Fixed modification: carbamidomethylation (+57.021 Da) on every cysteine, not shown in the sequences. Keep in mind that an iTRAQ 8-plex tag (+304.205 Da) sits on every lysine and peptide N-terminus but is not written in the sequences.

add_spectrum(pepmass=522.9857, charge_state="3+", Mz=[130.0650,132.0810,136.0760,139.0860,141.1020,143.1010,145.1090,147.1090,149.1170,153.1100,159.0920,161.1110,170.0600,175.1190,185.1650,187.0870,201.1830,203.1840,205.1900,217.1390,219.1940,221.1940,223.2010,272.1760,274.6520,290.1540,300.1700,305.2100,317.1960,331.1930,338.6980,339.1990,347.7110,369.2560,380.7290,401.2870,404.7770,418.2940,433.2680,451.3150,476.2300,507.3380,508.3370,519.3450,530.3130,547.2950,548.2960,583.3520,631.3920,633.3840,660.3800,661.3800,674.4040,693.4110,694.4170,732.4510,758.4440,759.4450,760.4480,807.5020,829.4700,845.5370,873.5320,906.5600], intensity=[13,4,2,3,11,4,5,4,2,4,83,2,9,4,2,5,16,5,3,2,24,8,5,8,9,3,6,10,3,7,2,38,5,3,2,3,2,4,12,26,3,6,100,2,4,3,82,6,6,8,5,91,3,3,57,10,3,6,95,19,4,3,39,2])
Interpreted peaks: y(1)+ +K at 451.3150; y(2)+ +G at 508.3370; y(3)+ +W at 694.4170; y(3)++ at 347.7110; y(4)+ +L at 807.5020; y(5)+ +V at 906.5600; b(1)+ +Q at 433.2680; b(2)+ +D at 548.2960; b(3)+ +L at 661.3800; b(4)+ +V at 760.4480; b(5)+ +L at 873.5320; y(3)-NH3++ at 339.1990; a(3)+ at 633.3840; a(4)+ at 732.4510; a(5)+ at 845.5370; int. LW-CO at 272.1760; int. LW at 300.1700; immonium W at 159.0920; cleaved tag at 305.2100
Putative IDs:
1. QDLVLWGK (99%)
Formula: C59[13C]14H119N17[15N]2O18 | Theoretical neutral mass: 1565.9391 Da | Precursor error: -2.4 ppm | Cleavages seen: 7 of 7 | Protein: Clathrin heavy chain (CHC, B7G4Y3) | Position in protein: 940-947 | Residues the ladder does not order: none

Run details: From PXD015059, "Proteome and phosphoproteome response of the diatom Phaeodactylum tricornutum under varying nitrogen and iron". The analysed material came from Phaeodactylum tricornutum. Recorded for this sample: material: cells. Digestion was done with trypsin. Spectrometer: LTQ Orbitrap Velos.